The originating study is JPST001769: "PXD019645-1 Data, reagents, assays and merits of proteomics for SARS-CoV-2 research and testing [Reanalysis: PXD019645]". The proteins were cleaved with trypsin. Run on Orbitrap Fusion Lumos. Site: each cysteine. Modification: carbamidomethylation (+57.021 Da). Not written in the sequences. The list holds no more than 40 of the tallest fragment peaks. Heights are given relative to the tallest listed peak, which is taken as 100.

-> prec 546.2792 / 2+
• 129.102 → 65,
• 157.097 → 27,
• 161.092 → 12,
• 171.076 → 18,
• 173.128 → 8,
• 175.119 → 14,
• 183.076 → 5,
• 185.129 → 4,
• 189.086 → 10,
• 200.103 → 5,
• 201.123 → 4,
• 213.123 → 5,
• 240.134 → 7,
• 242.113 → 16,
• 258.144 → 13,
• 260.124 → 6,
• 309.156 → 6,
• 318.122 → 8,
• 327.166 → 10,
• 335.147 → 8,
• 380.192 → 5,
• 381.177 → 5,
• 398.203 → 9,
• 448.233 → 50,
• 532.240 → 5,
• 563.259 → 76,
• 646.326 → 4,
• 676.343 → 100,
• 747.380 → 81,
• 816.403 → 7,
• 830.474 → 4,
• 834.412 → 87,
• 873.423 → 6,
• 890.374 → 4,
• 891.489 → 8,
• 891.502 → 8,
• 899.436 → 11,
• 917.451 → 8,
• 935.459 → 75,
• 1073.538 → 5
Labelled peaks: 175.12 is y1 +R | 335.15 is y2 +C | 448.23 is y3 +L | 563.26 is y4 +D | 676.34 is y5 +I | 747.38 is y6 +A | 834.41 is y7 +S | 935.46 is y8 +T | 157.10 is b2 +GV | 258.14 is b3 +T | 318.12 is y2-17 | 816.40 is y7-18 | 240.13 is b3-18 | 327.17 is b4-18 | 398.20 is b5-18 | 129.10 is a2 | 161.09 is TS-28 internal | 171.08 is TS-18 internal | 173.13 is VT-28 internal | 185.13 is AI internal | 189.09 is TS internal | 201.12 is VT internal | 242.11 is TSA-18 internal | 260.12 is TSA internal
Peptide call: GVTSAIDLCR [0.99]
Modified residues: only the fixed ones | Chemical formula: C44H78N14O16S | Calculated monoisotopic mass: 1090.5441 Da | Mass error: -0.2 ppm | Explained intensity: 88% | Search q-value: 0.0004